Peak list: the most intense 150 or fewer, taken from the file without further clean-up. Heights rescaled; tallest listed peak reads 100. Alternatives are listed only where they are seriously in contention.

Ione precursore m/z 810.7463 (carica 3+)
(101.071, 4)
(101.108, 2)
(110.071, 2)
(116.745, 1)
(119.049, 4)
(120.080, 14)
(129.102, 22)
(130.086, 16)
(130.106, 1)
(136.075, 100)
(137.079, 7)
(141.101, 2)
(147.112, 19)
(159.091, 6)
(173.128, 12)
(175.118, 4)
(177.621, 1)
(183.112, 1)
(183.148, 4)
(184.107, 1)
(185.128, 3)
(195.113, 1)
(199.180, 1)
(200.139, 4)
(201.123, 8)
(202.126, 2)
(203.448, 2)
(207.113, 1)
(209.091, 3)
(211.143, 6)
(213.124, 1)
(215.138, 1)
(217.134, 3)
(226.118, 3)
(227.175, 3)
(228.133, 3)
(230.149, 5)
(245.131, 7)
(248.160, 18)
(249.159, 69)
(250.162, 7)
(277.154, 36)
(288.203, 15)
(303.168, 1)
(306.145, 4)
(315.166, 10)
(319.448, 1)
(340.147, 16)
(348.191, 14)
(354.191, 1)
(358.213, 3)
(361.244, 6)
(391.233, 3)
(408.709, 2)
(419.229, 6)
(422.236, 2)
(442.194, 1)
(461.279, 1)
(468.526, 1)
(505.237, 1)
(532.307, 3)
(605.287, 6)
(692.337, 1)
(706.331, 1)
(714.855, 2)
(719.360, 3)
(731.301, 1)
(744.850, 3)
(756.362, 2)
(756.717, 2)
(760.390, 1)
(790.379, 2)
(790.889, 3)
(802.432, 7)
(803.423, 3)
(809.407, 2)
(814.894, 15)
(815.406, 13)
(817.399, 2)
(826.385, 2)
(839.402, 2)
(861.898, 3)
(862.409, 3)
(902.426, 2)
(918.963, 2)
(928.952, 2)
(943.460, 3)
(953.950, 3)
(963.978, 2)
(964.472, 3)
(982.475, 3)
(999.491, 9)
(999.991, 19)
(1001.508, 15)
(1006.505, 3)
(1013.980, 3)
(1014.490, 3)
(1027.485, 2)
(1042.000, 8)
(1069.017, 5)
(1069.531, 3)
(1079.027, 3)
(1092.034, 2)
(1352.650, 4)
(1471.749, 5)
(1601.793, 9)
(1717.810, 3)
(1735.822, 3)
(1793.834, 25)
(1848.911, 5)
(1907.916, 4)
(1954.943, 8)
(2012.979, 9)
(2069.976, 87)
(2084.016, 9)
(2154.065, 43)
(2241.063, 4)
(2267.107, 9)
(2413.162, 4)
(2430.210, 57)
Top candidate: unidentified

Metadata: The material is from Saccharomycopsis capsularis. Sample conditions: strain: NRRL Y-17639; genotype: tRNA-Leu(CAG) deletion; material: cells; treatment: sporulation condition; medium: YM agar; time: 24 days at 25 °C. Proteins were digested with trypsin. MS used: Q Exactive. The software merged each recognised isotope cluster into one peak at charge 1.